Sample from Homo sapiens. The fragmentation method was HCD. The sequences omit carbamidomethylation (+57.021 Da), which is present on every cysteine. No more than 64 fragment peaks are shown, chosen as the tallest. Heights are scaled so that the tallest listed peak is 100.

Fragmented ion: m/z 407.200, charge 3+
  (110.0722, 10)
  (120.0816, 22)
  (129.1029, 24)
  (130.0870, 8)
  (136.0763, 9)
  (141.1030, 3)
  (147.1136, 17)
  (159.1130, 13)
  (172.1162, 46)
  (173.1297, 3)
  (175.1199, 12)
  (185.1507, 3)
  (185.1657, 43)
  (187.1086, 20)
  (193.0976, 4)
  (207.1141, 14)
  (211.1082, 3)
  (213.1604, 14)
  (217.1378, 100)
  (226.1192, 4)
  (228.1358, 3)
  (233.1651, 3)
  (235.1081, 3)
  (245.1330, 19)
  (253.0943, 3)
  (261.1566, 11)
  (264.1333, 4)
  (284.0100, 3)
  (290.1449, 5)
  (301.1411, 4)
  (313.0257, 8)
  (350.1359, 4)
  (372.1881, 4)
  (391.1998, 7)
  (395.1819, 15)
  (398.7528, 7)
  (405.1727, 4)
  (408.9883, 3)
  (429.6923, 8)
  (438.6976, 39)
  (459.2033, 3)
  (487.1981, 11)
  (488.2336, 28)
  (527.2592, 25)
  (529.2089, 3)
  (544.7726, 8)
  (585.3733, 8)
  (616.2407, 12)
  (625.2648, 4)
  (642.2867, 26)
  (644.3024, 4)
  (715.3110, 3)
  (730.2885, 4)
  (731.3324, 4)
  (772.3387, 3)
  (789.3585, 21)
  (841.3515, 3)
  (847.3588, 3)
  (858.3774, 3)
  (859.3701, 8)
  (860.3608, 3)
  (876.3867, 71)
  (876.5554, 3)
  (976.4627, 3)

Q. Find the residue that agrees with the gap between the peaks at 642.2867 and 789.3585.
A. Observed 147.0718, residue mass 147.0684, matched to phenylalanine (F).

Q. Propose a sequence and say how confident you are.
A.
1) MLVSFDHENK, 99%

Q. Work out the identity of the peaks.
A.
| m/z | ion |
|---|---|
| 217.1378 | a2 |
| 876.3867 | y7 |
| 185.1657 | internal LV-CO |
| 438.6976 | y7²⁺ |
| 488.2336 | y8²⁺ |
| 642.2867 | y5 |
| 527.2592 | y4 |
| 129.1029 | y1-H2O |
| 120.0816 | Imm-F |
| 789.3585 | y6 |
| 187.1086 | internal VS |
| 245.1330 | b2 |
| 147.1136 | y1 |
| 395.1819 | y6²⁺ |
| 207.1141 | internal SF-CO |
| 213.1604 | internal LV |
| 159.1130 | internal VS-CO |
| 261.1566 | y2 |
| 487.1981 | internal SFDH |
| 110.0722 | Imm-H |
| 544.7726 | y9²⁺ |
| 429.6923 | y7-H2O²⁺ |
| 130.0870 | y1-NH3 |
| 264.1333 | y4²⁺ |
| 372.1881 | y3-H2O |
| 625.2648 | y5-NH3 |
| 350.1359 | internal SFD |
| 858.3774 | y7-H2O |
| 235.1081 | internal SF |
| 529.2089 | internal FDHE |
| 253.0943 | internal DH |

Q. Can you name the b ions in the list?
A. b2.